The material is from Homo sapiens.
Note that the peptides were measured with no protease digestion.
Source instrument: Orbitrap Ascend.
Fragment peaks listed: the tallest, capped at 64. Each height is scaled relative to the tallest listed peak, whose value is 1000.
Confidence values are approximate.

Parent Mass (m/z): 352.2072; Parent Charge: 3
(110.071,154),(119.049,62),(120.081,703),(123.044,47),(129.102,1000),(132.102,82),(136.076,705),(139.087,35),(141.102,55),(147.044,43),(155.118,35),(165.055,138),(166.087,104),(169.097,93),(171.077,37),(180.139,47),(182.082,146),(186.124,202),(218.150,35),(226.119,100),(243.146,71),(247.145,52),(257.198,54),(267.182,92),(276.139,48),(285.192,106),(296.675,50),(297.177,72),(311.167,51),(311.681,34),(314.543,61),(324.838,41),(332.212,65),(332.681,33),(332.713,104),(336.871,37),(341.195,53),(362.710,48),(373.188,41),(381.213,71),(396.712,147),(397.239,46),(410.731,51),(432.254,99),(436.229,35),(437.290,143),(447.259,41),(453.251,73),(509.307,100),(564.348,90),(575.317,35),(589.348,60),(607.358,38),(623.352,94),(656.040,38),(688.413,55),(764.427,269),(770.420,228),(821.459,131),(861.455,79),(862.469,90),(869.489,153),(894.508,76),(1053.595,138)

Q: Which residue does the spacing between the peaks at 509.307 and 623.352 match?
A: The interval measures 114.045 and matches asparagine (N), residue mass 114.043.

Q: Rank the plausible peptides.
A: GKVFNKKAY, almost certain

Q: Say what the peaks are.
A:
  182.082 y1
  381.213 y3
  509.307 y4
  623.352 y5
  770.420 y6
  869.489 y7
  186.124 b2
  285.192 b3
  169.097 b2-NH3
  267.182 b3-H2O
  257.198 a3
  120.081 imm. F
  136.076 imm. Y

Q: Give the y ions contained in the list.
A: y1, y3, y4, y5, y6 and y7.

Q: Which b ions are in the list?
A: b2 and b3.